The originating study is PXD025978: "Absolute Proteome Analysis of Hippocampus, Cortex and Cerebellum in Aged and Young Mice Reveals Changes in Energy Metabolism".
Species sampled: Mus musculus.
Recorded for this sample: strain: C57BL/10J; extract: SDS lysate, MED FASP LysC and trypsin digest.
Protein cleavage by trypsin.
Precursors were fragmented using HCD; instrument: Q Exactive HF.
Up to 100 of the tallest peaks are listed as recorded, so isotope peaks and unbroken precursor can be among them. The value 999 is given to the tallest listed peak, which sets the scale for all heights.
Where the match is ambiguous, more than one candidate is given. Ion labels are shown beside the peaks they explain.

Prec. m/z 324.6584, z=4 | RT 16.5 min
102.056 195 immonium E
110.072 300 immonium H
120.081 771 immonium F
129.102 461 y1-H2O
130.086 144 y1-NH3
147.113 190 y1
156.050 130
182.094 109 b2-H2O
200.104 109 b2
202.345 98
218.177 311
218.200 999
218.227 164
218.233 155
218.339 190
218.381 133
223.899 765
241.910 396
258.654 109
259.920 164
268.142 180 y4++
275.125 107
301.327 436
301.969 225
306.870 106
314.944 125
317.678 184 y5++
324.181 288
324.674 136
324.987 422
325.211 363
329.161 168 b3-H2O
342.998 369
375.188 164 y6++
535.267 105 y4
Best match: QAFEADVHHNK
Posterior probability: 99%
Alternative assignments: none found
Chemical formula: C56H82N18O18; Precursor error: -0.7 ppm; Cleavages seen: 5 of 10; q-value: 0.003; Protein match: MAGUK p55 subfamily member 3 (Mpp3, O88910); Protein's organism: Mus musculus; Precursor neutral mass: 1294.604 Da